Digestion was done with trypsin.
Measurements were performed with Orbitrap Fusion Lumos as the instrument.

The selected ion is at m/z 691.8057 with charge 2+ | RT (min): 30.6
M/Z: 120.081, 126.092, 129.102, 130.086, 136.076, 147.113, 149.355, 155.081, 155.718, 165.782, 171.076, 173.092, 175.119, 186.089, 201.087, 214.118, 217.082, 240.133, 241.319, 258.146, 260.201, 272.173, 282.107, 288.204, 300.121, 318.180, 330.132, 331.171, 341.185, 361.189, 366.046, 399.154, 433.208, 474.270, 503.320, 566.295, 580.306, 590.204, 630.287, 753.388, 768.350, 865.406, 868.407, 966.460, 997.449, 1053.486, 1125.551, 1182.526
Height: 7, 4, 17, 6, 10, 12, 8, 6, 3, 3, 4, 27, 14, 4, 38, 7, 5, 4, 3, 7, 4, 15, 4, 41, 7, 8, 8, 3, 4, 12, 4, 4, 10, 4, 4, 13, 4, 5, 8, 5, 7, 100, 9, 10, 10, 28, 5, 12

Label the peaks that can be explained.
175.119 = y1; 288.204 = y2; 566.295 = y4; 768.350 = y6; 865.406 = y7; 433.208 = y7++; 966.460 = y8; 1053.486 = y9; 1182.526 = y10; 201.087 = b2; 330.132 = b3; 399.154 = b4-H2O; 173.092 = a2; 217.082 = int ES; 282.107 = int PSN[Deamidated]-H2O; 300.121 = int PSN[Deamidated]; 136.076 = imm(Y)

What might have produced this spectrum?
AEESTPSN[Deamidated]YN[Deamidated]LR 98%

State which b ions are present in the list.
b2 and b3.

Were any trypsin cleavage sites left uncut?
Zero.

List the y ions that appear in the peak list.
y1, y2, y4, y6, y7, y8, y9 and y10.